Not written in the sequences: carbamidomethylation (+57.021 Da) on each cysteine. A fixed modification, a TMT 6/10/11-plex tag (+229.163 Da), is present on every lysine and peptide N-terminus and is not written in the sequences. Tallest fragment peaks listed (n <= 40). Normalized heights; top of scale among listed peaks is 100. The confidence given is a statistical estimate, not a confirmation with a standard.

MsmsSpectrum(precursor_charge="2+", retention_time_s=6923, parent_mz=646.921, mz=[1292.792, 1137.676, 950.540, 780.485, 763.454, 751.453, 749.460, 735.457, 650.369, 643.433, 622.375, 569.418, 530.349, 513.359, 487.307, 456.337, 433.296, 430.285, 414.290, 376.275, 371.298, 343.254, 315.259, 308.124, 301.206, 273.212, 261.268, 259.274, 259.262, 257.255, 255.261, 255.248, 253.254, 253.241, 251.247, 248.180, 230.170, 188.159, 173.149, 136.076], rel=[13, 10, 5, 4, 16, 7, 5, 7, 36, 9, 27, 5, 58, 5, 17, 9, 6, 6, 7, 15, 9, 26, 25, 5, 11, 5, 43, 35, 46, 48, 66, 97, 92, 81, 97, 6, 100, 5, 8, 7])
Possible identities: {"AIVYGLAK": "90%"}
PTMs: only the fixed ones
Formula: C56[13C]8H107N11[15N]2O14
Monoisotopic mass: 1291.8270 Da
Intensity explained: 16%
Bond coverage: 4 of 7
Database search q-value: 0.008
Protein: inositol-phosphate phosphatase (MGAL_10B081357, A0A8B6HK39)
Residues: 96-103
Protein's organism: Mytilus galloprovincialis
Measured neutral mass: 1291.827 Da
Residues whose order the peaks leave open: Y4-A7
Peak assignments: imm Y (136.076); tag ion (230.170); a(1) (273.212); b(1) (301.206); y(1) (376.275); b(2) (414.290); y(2)-NH3 (430.285); b(3) (513.359); y(5)-NH3 (763.454); y(5) (780.485)
Likely interfering peptide: LSGYLPGK/2 at m/z 646.90, with y(2) (433.296); b(3) (487.307); y(3) (530.349); y(4) (643.433); b(4) (650.369)

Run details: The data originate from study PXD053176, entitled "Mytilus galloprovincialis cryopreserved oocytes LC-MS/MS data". Species of origin: Mytilus galloprovincialis. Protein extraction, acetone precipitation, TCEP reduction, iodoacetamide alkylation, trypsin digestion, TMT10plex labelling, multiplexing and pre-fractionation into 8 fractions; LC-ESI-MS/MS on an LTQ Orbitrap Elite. Recorded for this sample: material: oocytes; multiplexed conditions: seawater control, DMSO 1.5 M, ethylene glycol 1.5 M, each cryoprotectant with flash freezing or monitored slow freezing; fraction: 7. The protease used was trypsin. The data come from LTQ Orbitrap Elite.